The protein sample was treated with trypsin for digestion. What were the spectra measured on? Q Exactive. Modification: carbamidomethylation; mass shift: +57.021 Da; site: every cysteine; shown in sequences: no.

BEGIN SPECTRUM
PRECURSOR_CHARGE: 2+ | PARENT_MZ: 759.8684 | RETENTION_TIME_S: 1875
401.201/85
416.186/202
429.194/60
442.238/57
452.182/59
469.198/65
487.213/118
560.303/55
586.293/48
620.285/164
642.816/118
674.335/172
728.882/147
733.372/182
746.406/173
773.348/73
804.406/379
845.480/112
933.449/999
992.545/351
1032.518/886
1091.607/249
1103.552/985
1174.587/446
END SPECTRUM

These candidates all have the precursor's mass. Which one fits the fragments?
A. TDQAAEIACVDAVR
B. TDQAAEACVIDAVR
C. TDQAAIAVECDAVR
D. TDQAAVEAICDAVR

D; TDQAAVEAICDAVR.

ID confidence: 0.99
Fragment ions:
* 933.449 = y8
* 1103.552 = y10
* 1032.518 = y9
* 1174.587 = y11
* 804.406 = y7
* 416.186 = b4
* 733.372 = y6
* 620.285 = y5
* 642.816 = y12-H2O++
* 487.213 = b5
* 469.198 = b5-H2O
* 442.238 = y4-H2O
* 586.293 = b6
Looks chimeric with: EADIVFVSVNTPTK, 2+, precursor 760.41. Ions: y5 560.303, y7 746.406, y8 845.480, y9 992.545, y10 1091.607